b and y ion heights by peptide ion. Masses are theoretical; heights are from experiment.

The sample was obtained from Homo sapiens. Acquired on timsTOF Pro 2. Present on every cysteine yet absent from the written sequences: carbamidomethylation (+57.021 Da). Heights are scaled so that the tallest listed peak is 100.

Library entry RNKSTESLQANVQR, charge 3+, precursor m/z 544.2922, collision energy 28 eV
303.178=12 = y2
358.688=28 = b6(2+)
399.246=27 = b3
402.246=17 = y3
414.738=17 = y7(2+)
458.746=4 = b8(2+)
486.278=14 = b4
516.289=31 = y4
522.775=22 = y9(2+)
587.326=100 = y5
715.385=57 = y6
716.369=23 = b6
803.401=32 = b7
828.469=12 = y7
915.501=30 = y8
916.485=13 = b8
1044.543=10 = y9
1115.580=9 = b10

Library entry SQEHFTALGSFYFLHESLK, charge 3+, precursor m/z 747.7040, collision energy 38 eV
437.245=39 = y7(2+)
476.271=39 = y4
482.199=20 = b4
518.777=36 = y8(2+)
529.749=40 = b10(2+)
592.311=38 = y9(2+)
603.283=22 = b11(2+)
613.330=57 = y5
629.268=36 = b5
635.827=8 = y10(2+)
664.338=27 = y11(2+)
684.815=56 = b12(2+)
720.880=38 = y12(2+)
726.414=100 = y6
730.315=26 = b6
758.349=52 = b13(2+)
801.353=30 = b7
806.922=26 = y14(2+)
814.891=23 = b14(2+)
873.483=38 = y7
880.456=19 = y15(2+)
914.437=31 = b8
971.458=32 = b9
991.458=30 = b17(2+)
1013.507=73 = y17(2+)
1036.546=27 = y8
1058.490=29 = b10
1183.615=16 = y9
1205.559=13 = b11
1270.647=21 = y10
1327.668=4 = y11

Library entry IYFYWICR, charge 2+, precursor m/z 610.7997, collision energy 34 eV
424.223=55 = b3
448.234=47 = y3
634.313=66 = y4
797.376=66 = y5
944.445=100 = y6
1107.508=57 = y7

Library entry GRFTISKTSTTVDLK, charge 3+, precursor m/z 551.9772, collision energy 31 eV
260.197=52 = y2
382.213=32 = y7(2+)
395.732=51 = b7(2+)
446.256=100 = b8(2+)
462.246=59 = b4
496.785=37 = y9(2+)
575.330=49 = b5
575.340=52 = y5
590.820=54 = b11(2+)
640.354=56 = b12(2+)
662.362=51 = b6
676.388=40 = y6
697.867=75 = b13(2+)
754.409=77 = b14(2+)
763.420=79 = y7
790.457=39 = b7
864.467=32 = y8
891.505=38 = b8
978.537=29 = b9

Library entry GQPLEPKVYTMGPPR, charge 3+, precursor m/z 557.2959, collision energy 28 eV
426.246=61 = y4
637.832=64 = y11(2+)
658.334=38 = y6
694.374=80 = y12(2+)
742.900=100 = y13(2+)
821.397=26 = y7
920.466=42 = y8
1145.614=41 = y10

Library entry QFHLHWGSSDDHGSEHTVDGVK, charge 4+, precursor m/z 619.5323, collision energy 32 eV
303.203=73 = y3
497.238=88 = b8(2+)
514.754=73 = y10(2+)
526.277=58 = b4
583.283=80 = y11(2+)
618.346=42 = y6
640.797=100 = y12(2+)
655.781=80 = b11(2+)
663.336=49 = b5
698.310=27 = y13(2+)
724.311=76 = b12(2+)
741.826=57 = y14(2+)
755.405=44 = y7
785.342=65 = y15(2+)
813.853=49 = y16(2+)
849.415=38 = b6
860.859=46 = b15(2+)
884.447=42 = y8
906.893=80 = y17(2+)
1028.501=18 = y10

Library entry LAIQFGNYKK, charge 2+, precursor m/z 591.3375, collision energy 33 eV
438.271=66 = y3
609.336=29 = y5
756.404=88 = y6
884.462=100 = y7
997.547=55 = y8
1068.584=42 = y9

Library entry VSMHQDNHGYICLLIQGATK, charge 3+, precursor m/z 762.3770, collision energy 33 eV
455.207=39 = b4
475.201=57 = b8(2+)
503.712=66 = b9(2+)
504.278=43 = y5
558.826=88 = y10(2+)
585.243=88 = b10(2+)
617.362=100 = y6
641.785=89 = b11(2+)
721.801=63 = b12(2+)
730.446=64 = y7
778.343=64 = b13(2+)
843.530=60 = y8
915.962=80 = y16(2+)
949.394=44 = b8
984.491=77 = y17(2+)
1003.560=56 = y9
1019.485=95 = b18(2+)
1050.012=25 = y18(2+)
1070.009=57 = b19(2+)
1116.645=37 = y10
1336.729=23 = y12
1555.678=9 = b13

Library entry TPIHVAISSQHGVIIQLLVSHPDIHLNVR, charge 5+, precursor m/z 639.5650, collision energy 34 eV
312.192=5 = b3
376.232=59 = y6(2+)
449.251=71 = b4
482.272=57 = y8(2+)
501.314=25 = y4
548.319=25 = b5
586.315=46 = b11(2+)
594.318=87 = y10(2+)
614.825=54 = b12(2+)
619.356=31 = b6
643.852=70 = y11(2+)
664.359=54 = b13(2+)
700.394=31 = y12(2+)
720.902=100 = b14(2+)
732.440=61 = b7
751.457=45 = y6
756.936=78 = y13(2+)
777.444=50 = b15(2+)
819.472=64 = b8
841.473=63 = b16(2+)
866.484=46 = y7
898.015=11 = b17(2+)
963.537=23 = y8
1012.094=46 = y18(2+)
1034.563=41 = b10
1100.596=25 = y9
1187.628=25 = y10
1440.796=37 = b14

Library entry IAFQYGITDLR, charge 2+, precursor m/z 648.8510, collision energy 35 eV
460.255=55 = b4
504.278=28 = y4
617.362=47 = y5
623.319=46 = b5
674.383=41 = y6
680.340=28 = b6
837.446=100 = y7
965.505=42 = y8
1112.573=22 = y9

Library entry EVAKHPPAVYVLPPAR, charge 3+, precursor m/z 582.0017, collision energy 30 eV
343.209=46 = y3
408.242=9 = y7(2+)
440.262=100 = y4
465.264=23 = b9(2+)
541.821=25 = y10(2+)
546.795=38 = b10(2+)
553.346=38 = y5
565.309=31 = b5
590.348=60 = y11(2+)
596.330=25 = b11(2+)
652.414=38 = y6
652.872=54 = b12(2+)
701.398=31 = b13(2+)
758.443=34 = y14(2+)
815.477=25 = y7
830.452=69 = b8
914.546=22 = y8
929.520=30 = b9
985.583=28 = y9
1092.584=22 = b10
1179.688=15 = y11
1191.652=20 = b11
1304.736=16 = b12

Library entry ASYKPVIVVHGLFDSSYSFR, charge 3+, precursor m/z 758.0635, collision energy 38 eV
409.219=81 = y3
429.758=65 = b8(2+)
547.287=26 = b5
576.332=83 = b11(2+)
632.874=73 = b12(2+)
646.356=18 = b6
658.307=66 = y11(2+)
659.315=100 = y5
706.408=70 = b13(2+)
707.841=61 = y12(2+)
746.347=34 = y6
759.440=51 = b7
858.508=64 = b8
861.374=62 = y7
911.978=98 = y16(2+)
957.577=40 = b9
976.025=63 = y17(2+)
1008.442=79 = y8
1057.557=58 = y18(2+)
1121.526=40 = y9
1178.548=46 = y10
1315.607=66 = y11

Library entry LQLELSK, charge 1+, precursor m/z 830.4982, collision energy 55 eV
234.145=49 = y2
242.150=87 = b2
347.229=100 = y3
355.234=51 = b3
476.271=46 = y4
484.277=96 = b4
589.356=44 = y5
597.361=46 = b5
684.393=51 = b6
717.414=42 = y6

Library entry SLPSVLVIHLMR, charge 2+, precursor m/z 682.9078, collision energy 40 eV
419.243=28 = y3
484.277=31 = b5
556.302=69 = y4
597.361=28 = b6
669.386=24 = y5
768.455=100 = y6
881.539=53 = y7
980.607=30 = y8
1059.656=22 = b10
1067.639=47 = y9
1164.692=55 = y10